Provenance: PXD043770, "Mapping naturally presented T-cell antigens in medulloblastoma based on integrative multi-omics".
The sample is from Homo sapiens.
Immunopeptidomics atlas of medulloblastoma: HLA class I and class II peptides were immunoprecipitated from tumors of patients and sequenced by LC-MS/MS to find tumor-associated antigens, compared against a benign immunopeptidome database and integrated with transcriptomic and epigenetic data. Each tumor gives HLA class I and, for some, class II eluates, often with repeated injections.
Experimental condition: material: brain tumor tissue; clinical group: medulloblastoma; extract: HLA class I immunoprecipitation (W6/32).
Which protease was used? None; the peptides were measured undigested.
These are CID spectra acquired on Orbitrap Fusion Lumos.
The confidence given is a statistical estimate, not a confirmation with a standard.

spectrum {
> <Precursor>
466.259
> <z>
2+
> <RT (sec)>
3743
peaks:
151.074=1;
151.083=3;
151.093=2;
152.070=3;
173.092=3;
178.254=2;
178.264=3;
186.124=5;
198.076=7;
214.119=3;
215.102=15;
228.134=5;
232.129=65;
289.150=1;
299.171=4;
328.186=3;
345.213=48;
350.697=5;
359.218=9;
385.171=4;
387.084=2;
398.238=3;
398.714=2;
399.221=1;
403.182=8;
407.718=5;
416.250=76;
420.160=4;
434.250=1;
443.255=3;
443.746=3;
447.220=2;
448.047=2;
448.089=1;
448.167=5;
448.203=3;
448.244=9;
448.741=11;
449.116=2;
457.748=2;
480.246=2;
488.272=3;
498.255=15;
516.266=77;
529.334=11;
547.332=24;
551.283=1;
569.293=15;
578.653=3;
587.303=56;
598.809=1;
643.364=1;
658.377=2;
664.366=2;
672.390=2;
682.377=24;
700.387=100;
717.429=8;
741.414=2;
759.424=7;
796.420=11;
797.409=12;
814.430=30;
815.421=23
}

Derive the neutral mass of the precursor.
In daltons, 930.503, from (m/z − 1.00728) × 2.

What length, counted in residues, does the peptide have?
The peptide is 9 residues long.

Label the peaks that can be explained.
mz,ion
173.092,b2
214.119,y2-H2O
215.102,y2-NH3
228.134,int IN
232.129,y2
299.171,int AIN
328.186,y3-NH3
345.213,y3
385.171,b4-H2O
398.238,y4-H2O
399.221,y4-NH3
403.182,b4
416.250,y4
457.748,precursor-NH3^2+
488.272,a5
498.255,b5-H2O
516.266,b5
529.334,y5
569.293,b6-H2O
587.303,b6
658.377,y6
672.390,a7
682.377,b7-H2O
700.387,b7
741.414,y7-H2O
759.424,y7
796.420,b8-H2O
797.409,b8-NH3
814.430,b8

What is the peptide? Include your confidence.
- TATEIAINV [very strong, 99%]